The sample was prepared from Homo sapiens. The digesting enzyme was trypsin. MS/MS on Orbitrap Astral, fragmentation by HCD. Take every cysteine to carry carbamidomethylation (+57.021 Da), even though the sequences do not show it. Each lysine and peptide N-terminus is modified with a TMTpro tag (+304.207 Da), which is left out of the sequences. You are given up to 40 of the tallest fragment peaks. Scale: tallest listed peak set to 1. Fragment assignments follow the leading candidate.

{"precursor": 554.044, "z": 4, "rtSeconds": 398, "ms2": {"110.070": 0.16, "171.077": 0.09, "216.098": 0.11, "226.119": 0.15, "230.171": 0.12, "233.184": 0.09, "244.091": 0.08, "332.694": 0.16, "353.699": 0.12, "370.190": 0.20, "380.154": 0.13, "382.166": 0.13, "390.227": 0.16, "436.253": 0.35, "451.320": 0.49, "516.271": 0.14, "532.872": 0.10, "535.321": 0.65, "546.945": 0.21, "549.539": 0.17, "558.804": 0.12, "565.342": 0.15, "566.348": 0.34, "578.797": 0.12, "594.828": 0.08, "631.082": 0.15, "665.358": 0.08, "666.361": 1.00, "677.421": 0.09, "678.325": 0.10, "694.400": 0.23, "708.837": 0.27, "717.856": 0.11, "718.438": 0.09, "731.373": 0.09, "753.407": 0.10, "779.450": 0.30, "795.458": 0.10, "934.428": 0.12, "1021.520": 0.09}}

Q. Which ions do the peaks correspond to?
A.
int. NT 216.10
int. PQ 226.12
int. QD 244.09
b1 436.25
y1 451.32
b2 535.32
parent-H2O(4+) 549.54
y8-H2O(2+) 558.80
y2 566.35
b3 666.36
y4 694.40
y11(2+) 717.86
b4 779.45
y5 795.46

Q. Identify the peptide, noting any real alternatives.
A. MVMIQDGPQNTGADK (prob. 99%)

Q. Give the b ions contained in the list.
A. b1, b2, b3 and b4.

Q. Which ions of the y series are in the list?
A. y1, y2, y4, y5 and y11.

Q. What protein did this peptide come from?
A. Far upstream element-binding protein 1 (FUBP1, Q96AE4), residues 219 to 233.

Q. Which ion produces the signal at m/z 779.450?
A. The peak at m/z 779.450 is the ion b4, which here means the first 4 residues (MVMI), charge 1+.